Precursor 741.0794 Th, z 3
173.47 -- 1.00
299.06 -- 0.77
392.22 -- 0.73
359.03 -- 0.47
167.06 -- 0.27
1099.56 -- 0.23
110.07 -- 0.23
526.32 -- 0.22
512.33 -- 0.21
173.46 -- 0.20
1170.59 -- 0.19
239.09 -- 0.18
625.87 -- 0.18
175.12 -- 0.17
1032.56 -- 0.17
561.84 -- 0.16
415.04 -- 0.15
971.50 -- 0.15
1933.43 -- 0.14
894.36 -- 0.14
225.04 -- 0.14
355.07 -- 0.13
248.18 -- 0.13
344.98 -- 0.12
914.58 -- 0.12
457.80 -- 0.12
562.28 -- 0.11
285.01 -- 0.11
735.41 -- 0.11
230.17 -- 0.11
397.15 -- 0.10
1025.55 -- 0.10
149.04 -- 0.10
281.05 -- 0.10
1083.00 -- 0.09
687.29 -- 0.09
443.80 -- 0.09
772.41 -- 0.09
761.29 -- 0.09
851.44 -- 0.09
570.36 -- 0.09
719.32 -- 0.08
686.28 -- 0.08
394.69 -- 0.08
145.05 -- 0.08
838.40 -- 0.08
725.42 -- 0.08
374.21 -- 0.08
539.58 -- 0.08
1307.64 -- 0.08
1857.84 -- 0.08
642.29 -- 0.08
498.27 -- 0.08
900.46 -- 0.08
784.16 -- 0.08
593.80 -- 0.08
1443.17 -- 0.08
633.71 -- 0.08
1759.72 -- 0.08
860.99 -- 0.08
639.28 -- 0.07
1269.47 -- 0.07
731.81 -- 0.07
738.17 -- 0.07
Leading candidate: (+229.16)-K(+229.16)AQQHAQAQAQAQAQR
ID confidence: 99%
Other contenders: nothing close
Modifications: a TMT 6/10/11-plex tag on the N-terminus and a TMT 6/10/11-plex tag on K1; Molecular formula: C87[13C]8H159N31[15N]2O28; Calculated mass: 2220.2241 Da; Precursor error: -3.5 ppm; Intensity explained: 23%; Bonds covered: 8 of 15; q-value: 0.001; Organism: Chaetomium thermophilum; Residues the ladder does not order: K1-Q4, A10-Q13, A14-Q15
Labelled peaks: 1099.56 y10 | 110.07 imm(H) | 526.32 b5²⁺ | 1170.59 y11 | 625.87 b7²⁺ | 175.12 y1 | 561.84 b6²⁺ | 971.50 y9 | 914.58 b4 | 457.80 b4²⁺ | 735.41 prec-NH3³⁺ | 230.17 whole tag | 772.41 y7 | 725.42 b9²⁺ | 374.21 y3 | 900.46 y8

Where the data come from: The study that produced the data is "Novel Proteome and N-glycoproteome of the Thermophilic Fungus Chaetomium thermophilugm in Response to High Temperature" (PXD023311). The sample originates from Thermochaetoides thermophila. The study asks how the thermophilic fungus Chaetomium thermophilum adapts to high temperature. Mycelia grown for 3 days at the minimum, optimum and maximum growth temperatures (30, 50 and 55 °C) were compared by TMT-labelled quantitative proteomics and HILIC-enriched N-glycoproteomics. Recorded for this sample: strain: CGMCC 3.17990; material: mycelium; medium: CCM medium; time: 3 days growth; temperature: 30, 50 and 55 °C mixed in one TMT set; fraction: 4. The protease here was trypsin. Instrument and fragmentation method: Q Exactive Plus, HCD.